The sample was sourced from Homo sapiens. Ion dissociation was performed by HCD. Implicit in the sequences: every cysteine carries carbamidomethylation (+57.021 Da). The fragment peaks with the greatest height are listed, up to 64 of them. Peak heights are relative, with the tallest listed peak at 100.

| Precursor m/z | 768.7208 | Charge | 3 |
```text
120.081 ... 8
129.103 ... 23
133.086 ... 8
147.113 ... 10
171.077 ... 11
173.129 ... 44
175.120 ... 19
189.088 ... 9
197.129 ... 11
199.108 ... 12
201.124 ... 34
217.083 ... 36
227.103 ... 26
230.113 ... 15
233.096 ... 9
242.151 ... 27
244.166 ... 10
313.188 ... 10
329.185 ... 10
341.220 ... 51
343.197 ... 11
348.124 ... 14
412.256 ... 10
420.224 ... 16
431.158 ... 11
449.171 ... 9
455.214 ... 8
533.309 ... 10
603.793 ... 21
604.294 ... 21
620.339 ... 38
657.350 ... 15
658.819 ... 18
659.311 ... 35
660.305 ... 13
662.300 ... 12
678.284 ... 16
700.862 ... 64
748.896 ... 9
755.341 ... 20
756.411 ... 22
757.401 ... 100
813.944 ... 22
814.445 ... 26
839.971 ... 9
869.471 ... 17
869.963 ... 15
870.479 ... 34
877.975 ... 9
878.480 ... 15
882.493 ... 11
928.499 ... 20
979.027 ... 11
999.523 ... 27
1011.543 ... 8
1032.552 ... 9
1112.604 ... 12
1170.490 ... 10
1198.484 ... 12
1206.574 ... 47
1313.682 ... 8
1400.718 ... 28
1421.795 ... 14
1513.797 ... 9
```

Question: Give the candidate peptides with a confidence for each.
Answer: {"TDMTTQLISSNLELHSLSTGR": "99%"}

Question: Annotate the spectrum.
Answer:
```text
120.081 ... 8 [unassigned]
129.103 ... 23 [unassigned]
133.086 ... 8 [unassigned]
147.113 ... 10 [unassigned]
171.077 ... 11 [unassigned]
173.129 ... 44 [int(IS-28)]
175.120 ... 19 [y1]
189.088 ... 9 [a2]
197.129 ... 11 [unassigned]
199.108 ... 12 [unassigned]
201.124 ... 34 [int(IS)]
217.083 ... 36 [b2]
227.103 ... 26 [unassigned]
230.113 ... 15 [int(TQ)]
233.096 ... 9 [int(MT)]
242.151 ... 27 [int(QL)]
244.166 ... 10 [unassigned]
313.188 ... 10 [unassigned]
329.185 ... 10 [unassigned]
341.220 ... 51 [unassigned]
343.197 ... 11 [int(TQL)]
348.124 ... 14 [b3]
412.256 ... 10 [unassigned]
420.224 ... 16 [y4]
431.158 ... 11 [b4-18]
449.171 ... 9 [b4]
455.214 ... 8 [unassigned]
533.309 ... 10 [y5]
603.793 ... 21 [unassigned]
604.294 ... 21 [unassigned]
620.339 ... 38 [y6]
657.350 ... 15 [y12^2+]
658.819 ... 18 [unassigned]
659.311 ... 35 [unassigned]
660.305 ... 13 [unassigned]
662.300 ... 12 [unassigned]
678.284 ... 16 [b6]
700.862 ... 64 [y13^2+]
748.896 ... 9 [y14-17^2+]
755.341 ... 20 [unassigned]
756.411 ... 22 [unassigned]
757.401 ... 100 [y7]
813.944 ... 22 [y15^2+]
814.445 ... 26 [y15^2+ isotope]
839.971 ... 9 [unassigned]
869.471 ... 17 [y16-17^2+]
869.963 ... 15 [unassigned]
870.479 ... 34 [y8]
877.975 ... 9 [y16^2+]
878.480 ... 15 [y16^2+ isotope]
882.493 ... 11 [unassigned]
928.499 ... 20 [y17^2+]
979.027 ... 11 [y18^2+]
999.523 ... 27 [y9]
1011.543 ... 8 [unassigned]
1032.552 ... 9 [unassigned]
1112.604 ... 12 [y10]
1170.490 ... 10 [unassigned]
1198.484 ... 12 [unassigned]
1206.574 ... 47 [unassigned]
1313.682 ... 8 [y12]
1400.718 ... 28 [y13]
1421.795 ... 14 [unassigned]
1513.797 ... 9 [y14]
```